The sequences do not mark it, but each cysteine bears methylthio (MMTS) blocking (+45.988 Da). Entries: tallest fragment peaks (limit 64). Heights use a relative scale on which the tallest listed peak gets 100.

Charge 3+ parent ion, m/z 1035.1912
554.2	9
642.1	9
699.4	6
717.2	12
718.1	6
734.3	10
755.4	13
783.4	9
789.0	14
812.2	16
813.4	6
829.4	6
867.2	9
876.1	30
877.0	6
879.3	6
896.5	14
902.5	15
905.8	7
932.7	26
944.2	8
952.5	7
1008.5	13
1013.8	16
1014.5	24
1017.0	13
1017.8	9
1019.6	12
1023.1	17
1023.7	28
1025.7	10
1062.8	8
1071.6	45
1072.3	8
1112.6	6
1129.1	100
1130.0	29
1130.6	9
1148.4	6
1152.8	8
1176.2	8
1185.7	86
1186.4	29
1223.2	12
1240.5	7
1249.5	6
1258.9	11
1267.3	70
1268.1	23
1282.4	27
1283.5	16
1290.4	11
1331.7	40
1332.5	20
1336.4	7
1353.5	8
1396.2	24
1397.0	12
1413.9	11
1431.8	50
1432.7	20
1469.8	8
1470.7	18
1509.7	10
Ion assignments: y20(2+) (1129.1), y21(2+) (1185.7), y22(2+) (1267.3), y25(2+) (1431.8), y19(2+) (1071.6), y23(2+) (1331.7), y16(2+) (876.1), y17(2+) (932.7), y24(2+) (1396.2), y18(2+) (1014.5), y15(2+) (812.2), b15-H2O(2+) (902.5), y8 (896.5), b13-H2O(2+) (789.0), y9-NH3 (1008.5), y14(2+) (755.4), b25-H2O(2+) (1413.9), y9 (1025.7), y14 (1509.7), b6 (734.3), y12(2+) (642.1), y7 (783.4), b5-NH3 (554.2), y16-H2O(2+) (867.2), b11 (1353.5), y19-H2O(2+) (1062.8), b10 (1240.5), y8-NH3 (879.3), b7-H2O (829.4)
Candidate peptides:
- QLAEEYLDDYIQINIGSLELSANHNIK | firm, 99%
Chemical formula: C137H215N35O47; Calculated mass: 3102.5510 Da; Precursor error: +0.3 ppm; Intensity explained: 61%; Bond coverage: 16 of 26; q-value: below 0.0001; Neutral mass: 3102.552 Da; Order not shown by the fragments: Q1-L2, N14-I15, G16-L18, S21-K27

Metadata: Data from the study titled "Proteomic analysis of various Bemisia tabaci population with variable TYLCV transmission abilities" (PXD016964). The specimen is from Bemisia tabaci. Experimental condition: material: whole adult insects; medium: cotton seedlings. The proteins were cleaved with trypsin. Instrument | LTQ Orbitrap Velos. MS2 resolution: low (0.5 m/z tolerance).